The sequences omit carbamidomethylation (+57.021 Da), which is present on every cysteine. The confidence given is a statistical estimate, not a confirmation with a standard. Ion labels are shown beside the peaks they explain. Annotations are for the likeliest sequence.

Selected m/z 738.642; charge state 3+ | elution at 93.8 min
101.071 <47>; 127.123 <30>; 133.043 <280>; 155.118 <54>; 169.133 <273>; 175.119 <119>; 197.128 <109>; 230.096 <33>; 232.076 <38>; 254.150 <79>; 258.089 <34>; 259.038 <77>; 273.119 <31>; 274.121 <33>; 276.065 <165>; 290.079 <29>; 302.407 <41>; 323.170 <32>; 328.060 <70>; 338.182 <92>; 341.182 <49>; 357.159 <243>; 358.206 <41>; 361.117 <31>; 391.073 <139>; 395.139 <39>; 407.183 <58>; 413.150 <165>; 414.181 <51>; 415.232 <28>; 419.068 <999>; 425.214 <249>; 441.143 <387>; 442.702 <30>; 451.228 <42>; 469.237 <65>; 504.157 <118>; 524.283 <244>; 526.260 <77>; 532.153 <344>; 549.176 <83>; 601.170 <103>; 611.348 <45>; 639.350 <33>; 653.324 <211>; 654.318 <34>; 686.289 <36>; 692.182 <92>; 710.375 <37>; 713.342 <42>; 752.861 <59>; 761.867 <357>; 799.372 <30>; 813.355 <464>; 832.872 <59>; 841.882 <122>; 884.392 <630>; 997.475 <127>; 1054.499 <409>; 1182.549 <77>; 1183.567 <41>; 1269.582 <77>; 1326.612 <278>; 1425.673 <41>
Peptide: unknown
Precursor neutral mass: 2212.904 Da

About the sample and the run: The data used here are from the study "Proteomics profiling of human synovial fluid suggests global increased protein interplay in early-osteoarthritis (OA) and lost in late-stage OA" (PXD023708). The sample originates from Homo sapiens. Recorded for this sample: material: synovial fluid; clinical group: knee osteoarthritis. The peptides result from digestion with trypsin. MS2 spectra: HCD, acquired on Q Exactive HF-X.